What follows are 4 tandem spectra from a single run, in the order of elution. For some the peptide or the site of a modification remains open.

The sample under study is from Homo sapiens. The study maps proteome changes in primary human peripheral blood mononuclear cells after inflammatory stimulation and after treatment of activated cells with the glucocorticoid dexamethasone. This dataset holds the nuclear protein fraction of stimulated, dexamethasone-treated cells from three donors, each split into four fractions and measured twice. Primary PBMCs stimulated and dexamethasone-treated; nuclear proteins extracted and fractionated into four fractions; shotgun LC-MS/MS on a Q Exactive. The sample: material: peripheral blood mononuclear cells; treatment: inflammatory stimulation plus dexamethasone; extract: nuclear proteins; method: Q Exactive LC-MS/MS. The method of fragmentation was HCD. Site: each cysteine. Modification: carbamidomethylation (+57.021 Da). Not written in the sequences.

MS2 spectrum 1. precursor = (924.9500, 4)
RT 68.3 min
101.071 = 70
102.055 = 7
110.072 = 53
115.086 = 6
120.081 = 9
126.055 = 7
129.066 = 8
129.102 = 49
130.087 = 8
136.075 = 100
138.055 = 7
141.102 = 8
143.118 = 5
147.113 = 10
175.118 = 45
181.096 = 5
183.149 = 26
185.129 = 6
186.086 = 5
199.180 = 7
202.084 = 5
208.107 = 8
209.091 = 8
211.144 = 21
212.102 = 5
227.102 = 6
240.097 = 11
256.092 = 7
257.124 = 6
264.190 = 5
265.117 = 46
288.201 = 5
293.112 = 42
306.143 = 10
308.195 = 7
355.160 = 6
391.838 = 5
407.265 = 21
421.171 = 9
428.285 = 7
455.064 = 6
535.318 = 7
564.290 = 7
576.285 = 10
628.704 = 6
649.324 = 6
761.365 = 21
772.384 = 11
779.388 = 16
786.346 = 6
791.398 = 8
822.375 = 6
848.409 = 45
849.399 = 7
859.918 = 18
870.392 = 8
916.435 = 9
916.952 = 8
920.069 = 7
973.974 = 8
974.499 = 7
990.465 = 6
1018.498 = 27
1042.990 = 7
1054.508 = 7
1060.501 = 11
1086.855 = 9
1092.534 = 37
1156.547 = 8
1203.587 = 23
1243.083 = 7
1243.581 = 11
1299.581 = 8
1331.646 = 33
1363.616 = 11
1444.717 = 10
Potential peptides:
- YEQPPLVQQQGAGSEHIDHHIQGQGLSGQGLCAR isolated at M+1: fairly high
Source protein: Drebrin-like protein (DBNL, Q9UJU6)
Assigned peaks: 136.075 = Y immonium; 101.071 = Q immonium; 110.072 = H immonium; 265.117 = a2; 175.118 = y1; 848.409 = y8; 293.112 = b2; 1092.534 = y31^3; 1331.646 = y13; 1018.498 = y10; 183.149 = int PL-28; 1203.587 = y12; 407.265 = int PPLV; 761.365 = y7; 211.144 = int PL; 859.918 = y16^2; 1243.581 = y24^2 isotope; 1444.717 = y14; 576.285 = y5; 421.171 = b3; 129.066 = int GA; 973.974 = y18^2; 791.398 = y15^2; 535.318 = int PPLVQ; 308.195 = int PPL; 102.055 = E immonium; 1243.083 = y24^2; 257.124 = int QQ; 355.160 = int EQP; 186.086 = int QG

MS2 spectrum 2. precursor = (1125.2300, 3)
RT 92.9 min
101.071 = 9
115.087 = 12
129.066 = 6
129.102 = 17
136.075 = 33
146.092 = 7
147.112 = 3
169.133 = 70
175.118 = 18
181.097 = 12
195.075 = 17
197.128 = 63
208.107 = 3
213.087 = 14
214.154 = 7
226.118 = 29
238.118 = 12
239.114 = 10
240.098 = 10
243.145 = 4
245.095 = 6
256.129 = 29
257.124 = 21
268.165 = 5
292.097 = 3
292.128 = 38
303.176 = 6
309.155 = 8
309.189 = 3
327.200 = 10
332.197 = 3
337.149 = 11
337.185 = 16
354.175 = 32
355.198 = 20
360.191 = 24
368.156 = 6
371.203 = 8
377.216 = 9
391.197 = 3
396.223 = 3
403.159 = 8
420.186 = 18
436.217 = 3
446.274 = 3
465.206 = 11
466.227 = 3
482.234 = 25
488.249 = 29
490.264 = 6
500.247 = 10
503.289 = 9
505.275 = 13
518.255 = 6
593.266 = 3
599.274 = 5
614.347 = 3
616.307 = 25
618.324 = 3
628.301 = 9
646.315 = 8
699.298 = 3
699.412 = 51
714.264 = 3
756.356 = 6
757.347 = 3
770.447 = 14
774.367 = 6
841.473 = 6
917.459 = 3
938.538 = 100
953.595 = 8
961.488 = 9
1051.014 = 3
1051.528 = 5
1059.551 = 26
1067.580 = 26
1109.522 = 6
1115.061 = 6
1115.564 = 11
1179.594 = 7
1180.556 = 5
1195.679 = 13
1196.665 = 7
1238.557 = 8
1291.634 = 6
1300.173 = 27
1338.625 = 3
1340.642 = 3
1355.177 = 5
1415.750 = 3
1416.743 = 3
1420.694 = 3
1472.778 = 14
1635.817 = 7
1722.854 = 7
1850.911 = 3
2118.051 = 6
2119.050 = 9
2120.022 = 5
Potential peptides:
- SAPVYQQPQQQPVAQSYGGYKEPAAPVSIQR isolated at M+1: low
- SAPVYQQPQ[Deamidated]QQPVAQSYGGYKEPAAPVSIQR: very low
- SAPVYQQPQQQ[Deamidated]PVAQSYGGYKEPAAPVSIQR: very low
Assigned peaks for the leading candidate: 938.538 = y9; 169.133 = int PV-28; 197.128 = int PV; 699.412 = y6; 292.128 = int YQ; 136.075 = Y immonium; 354.175 = int QQP; 488.249 = int PVYQ; 226.118 = int QP; 256.129 = b3; 1300.173 = y24^2; 1067.580 = y10; 1059.551 = y20^2; 616.307 = int PVYQQ; 482.234 = int QQPQ; 360.191 = int PVY; 257.124 = int QQ; 355.198 = b4; 420.186 = int YQQ; 175.118 = y1; 337.185 = b4-18; 1472.778 = y14; 770.447 = y7; 1195.679 = y11; 238.118 = b3-18; 1115.564 = y21-17^2 isotope; 327.200 = a4; 500.247 = b5-18; 628.301 = b6-18; 377.216 = y7-17^2; 503.289 = y4; 961.488 = y18^2; 101.071 = Q immonium; 1238.557 = b11-17; 646.315 = b6; 1722.854 = y16; 1635.817 = y15; 303.176 = y2; 756.356 = b7-18; 841.473 = y8; 518.255 = b5; 1291.634 = y24-17^2; 774.367 = b7; 490.264 = a5; 1109.522 = b10-18; 1115.061 = y21-17^2; 1355.177 = y25-18^2; 268.165 = int APV; 243.145 = y4-18^2; 396.223 = int QPVA; 1416.743 = y13 isotope; 391.197 = int VYQ; 757.347 = b7-17; 917.459 = y17-17^2; 1850.911 = y17; 618.324 = a6; 1415.750 = y13

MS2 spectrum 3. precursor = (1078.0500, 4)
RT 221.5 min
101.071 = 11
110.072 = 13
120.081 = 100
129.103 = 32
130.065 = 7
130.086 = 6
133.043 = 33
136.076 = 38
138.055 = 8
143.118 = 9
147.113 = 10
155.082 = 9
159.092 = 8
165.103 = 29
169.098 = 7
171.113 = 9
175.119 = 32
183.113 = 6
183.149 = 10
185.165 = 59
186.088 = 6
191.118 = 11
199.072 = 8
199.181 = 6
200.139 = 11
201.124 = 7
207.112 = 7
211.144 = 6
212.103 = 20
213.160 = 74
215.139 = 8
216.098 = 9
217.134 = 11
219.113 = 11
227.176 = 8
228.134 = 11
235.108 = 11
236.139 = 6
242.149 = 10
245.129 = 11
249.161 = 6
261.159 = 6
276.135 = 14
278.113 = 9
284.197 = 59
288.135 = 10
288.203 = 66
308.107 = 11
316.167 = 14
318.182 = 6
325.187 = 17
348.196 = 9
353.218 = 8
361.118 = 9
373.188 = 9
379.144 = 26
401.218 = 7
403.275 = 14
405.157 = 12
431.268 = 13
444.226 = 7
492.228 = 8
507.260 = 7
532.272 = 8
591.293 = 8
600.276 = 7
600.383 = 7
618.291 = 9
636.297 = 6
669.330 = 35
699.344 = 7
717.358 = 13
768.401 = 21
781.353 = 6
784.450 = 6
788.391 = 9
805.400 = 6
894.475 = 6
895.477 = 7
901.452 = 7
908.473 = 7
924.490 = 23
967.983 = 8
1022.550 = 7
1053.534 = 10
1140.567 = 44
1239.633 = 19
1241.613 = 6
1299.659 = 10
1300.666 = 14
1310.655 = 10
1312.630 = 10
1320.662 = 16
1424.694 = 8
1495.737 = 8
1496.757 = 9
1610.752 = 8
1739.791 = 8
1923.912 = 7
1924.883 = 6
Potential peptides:
- [Acetyl]-LGKFHSIVRLVAFCPFASSQVALENANAVSEGVVHEDLR: fairly high
Error: -9.4 ppm
Source protein: Nucleolar protein 56 (NOP56, O00567)
Assigned peaks: 120.081 = F immonium; 288.203 = y2; 284.197 = int LVA; 1140.567 = y10; 669.330 = y5; 133.043 = C(cam) immonium; 175.119 = y1; 379.144 = int AFC; 924.490 = y8; 768.401 = y6; 1239.633 = y11; 316.167 = int PFA; 717.358 = y20^3; 110.072 = H immonium; 431.268 = int LVAF; 405.157 = int FCP; 101.071 = Q immonium; 1310.655 = y12; 1053.534 = y9; 618.291 = int PFASSQ; 171.113 = b3^2; 1495.737 = y14; 532.272 = y4; 318.182 = int VAF; 805.400 = y15^2

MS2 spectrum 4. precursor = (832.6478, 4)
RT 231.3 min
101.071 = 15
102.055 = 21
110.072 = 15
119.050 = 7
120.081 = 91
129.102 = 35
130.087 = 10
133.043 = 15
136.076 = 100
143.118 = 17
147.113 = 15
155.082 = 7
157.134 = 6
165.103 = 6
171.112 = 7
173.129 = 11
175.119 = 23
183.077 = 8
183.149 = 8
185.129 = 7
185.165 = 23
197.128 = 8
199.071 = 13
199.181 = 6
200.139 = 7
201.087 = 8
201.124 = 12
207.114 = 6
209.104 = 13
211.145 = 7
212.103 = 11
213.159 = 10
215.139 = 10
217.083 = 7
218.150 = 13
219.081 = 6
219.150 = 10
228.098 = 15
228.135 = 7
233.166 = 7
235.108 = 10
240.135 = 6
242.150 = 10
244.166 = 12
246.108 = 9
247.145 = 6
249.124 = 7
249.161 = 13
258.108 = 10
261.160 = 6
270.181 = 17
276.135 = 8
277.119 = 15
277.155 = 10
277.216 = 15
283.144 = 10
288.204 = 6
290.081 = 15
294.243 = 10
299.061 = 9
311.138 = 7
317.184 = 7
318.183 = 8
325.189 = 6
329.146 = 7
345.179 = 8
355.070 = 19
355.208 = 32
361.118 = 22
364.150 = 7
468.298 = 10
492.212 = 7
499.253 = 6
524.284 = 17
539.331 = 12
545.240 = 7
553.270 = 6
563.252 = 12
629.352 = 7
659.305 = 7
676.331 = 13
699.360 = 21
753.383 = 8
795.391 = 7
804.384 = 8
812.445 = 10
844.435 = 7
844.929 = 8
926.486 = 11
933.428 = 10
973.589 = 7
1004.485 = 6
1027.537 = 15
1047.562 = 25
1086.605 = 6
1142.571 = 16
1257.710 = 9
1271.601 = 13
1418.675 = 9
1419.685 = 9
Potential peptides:
- SSAVM[Oxidation]ALQEACEAYLVGLFEDTNLCAIHAK: high
Error: -0.0 ppm
Source protein: Histone H3.1 (H3C1, P68431)
Assigned peaks: 136.076 = Y immonium; 120.081 = F immonium; 129.102 = y1-18; 355.208 = y3; 185.165 = int LV-28; 361.118 = int EAC; 102.055 = E immonium; 699.360 = y6; 270.181 = int LVG; 143.118 = int AV-28; 1142.571 = y10; 133.043 = C(cam) immonium; 228.098 = b3-18; 147.113 = y1; 290.081 = int CE; 101.071 = Q immonium; 110.072 = H immonium; 277.119 = int FE; 1027.537 = y9; 676.331 = b7; 199.071 = int DT-18; 209.104 = int HA; 218.150 = y2; 249.161 = int YL-28; 1271.601 = y11; 539.331 = y5; 563.252 = b6; 201.124 = y2-17; 926.486 = y8; 235.108 = int AY; 812.445 = y7; 213.159 = int LV; 277.155 = int YL; 258.108 = int QE; 130.087 = y1-17; 933.428 = b9; 468.298 = y4; 242.150 = int LQ; 1419.685 = y12 isotope; 1418.675 = y12; 246.108 = b3; 201.087 = int EA; 345.179 = b4; 804.384 = b8; 183.077 = int EA-18; 844.929 = y15^2 isotope; 318.183 = int GLF; 171.112 = int AV; 185.129 = int AL; 200.139 = y2-18; 329.146 = int QEA; 364.150 = int EAY; 233.166 = int LF-28; 492.212 = b5; 249.124 = int FE-28; 545.240 = b6-18; 228.135 = int NL; 844.435 = y15^2; 317.184 = a4; 217.083 = int DT; 207.114 = int AY-28; 157.134 = int AL-28; 261.160 = int LF; 499.253 = b6-64; 219.081 = int M[Oxidation]A; 1004.485 = b10